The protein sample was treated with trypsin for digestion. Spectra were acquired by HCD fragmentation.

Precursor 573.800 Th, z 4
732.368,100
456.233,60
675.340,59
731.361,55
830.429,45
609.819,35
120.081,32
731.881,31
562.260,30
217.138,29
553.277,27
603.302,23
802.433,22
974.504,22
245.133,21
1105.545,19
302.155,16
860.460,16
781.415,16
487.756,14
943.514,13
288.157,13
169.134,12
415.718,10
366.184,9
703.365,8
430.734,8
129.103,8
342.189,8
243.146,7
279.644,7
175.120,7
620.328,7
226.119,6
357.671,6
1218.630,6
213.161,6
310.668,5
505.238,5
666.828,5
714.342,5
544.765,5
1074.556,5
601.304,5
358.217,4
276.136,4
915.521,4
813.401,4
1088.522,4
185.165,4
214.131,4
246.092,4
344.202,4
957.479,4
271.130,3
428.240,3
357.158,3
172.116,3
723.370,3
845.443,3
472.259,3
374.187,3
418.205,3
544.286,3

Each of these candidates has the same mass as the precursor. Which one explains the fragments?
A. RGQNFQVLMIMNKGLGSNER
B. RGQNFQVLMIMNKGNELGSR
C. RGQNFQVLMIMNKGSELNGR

Result: A, RGQNFQVLMIMNKGLGSNER. For the b and y ions, the match counts are 29 for A, 26 for B and 26 for C.

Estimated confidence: 0.99
Matched peaks:
120.081,imm F
175.120,y1
185.165,int. VL-CO
213.161,int. VL
214.131,b2
217.138,int. LM-CO
243.146,int. NK
245.133,int. LM
246.092,int. MN
276.136,int. FQ
302.155,b5++
342.189,b3
344.202,int. VLM
357.671,b6-NH3++
358.217,int. LMI
366.184,b6++
374.187,int. MNK
415.718,b7++
418.205,y3
428.240,a4
430.734,y8++
456.233,b4
472.259,b8++
487.756,y9++
505.238,y4
544.765,y10-NH3++
553.277,y10++
562.260,y5
601.304,y11-NH3++
603.302,b5
609.819,y11++
666.828,y12-NH3++
675.340,y6
703.365,a6
723.370,y13-NH3++
731.361,b6
731.881,y13++
732.368,y7
781.415,y14++
802.433,a7
813.401,b7-NH3
830.429,b7
845.443,y15++
860.460,y8
915.521,a8
943.514,b8
957.479,y9-NH3
974.504,y9
1074.556,b9
1088.522,y10-NH3
1105.545,y10
1218.630,y11